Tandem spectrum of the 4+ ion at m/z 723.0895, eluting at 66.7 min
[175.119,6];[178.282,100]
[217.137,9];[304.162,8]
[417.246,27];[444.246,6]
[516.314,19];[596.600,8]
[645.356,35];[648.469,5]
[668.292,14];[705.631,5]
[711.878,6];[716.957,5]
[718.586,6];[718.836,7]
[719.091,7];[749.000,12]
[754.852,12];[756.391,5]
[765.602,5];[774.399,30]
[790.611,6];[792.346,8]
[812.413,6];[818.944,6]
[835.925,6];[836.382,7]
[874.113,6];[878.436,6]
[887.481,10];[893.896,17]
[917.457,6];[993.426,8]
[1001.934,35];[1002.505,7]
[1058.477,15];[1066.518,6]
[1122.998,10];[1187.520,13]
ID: MLFDTHAHLNAEQYDTDLEEVIER (99%)
Mods: none; Formula: C125H189N33O44S; Monoisotopic mass: 2888.3287 Da; Matched intensity: 64%; Species: Bacillus subtilis
Peak labels: y1+ (175.119), a2+ (217.137), y2+ (304.162), y3+ (417.246), y7++ (444.246), y4+ (516.314), y5+ (645.356), b17+++ (668.292), p-H2O++++ (718.586), p-NH3++++ (718.836), p-NH3++++ 13C (719.091), b19+++ (749.000), b13++ (754.852), y6-H2O+ (756.391), y6+ (774.399), b14++ (836.382), y7+ (887.481), b15++ (893.896), b17-NH3++ (993.426), b17++ (1001.934), y8+ (1002.505), b18++ (1058.477), b9+ (1066.518), b19++ (1122.998), b20++ (1187.520)

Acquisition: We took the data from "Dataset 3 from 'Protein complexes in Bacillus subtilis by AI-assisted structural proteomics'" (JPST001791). The biological material was derived from Bacillus subtilis subsp. subtilis str. 168. The sample: strain: 168; material: cells, soluble proteome; treatment: in-cell crosslinking with DSSO; extract: crosslinked peptides enriched by cation exchange and size exclusion chromatography. The proteins were cleaved with trypsin. Data acquired on Orbitrap Fusion Lumos.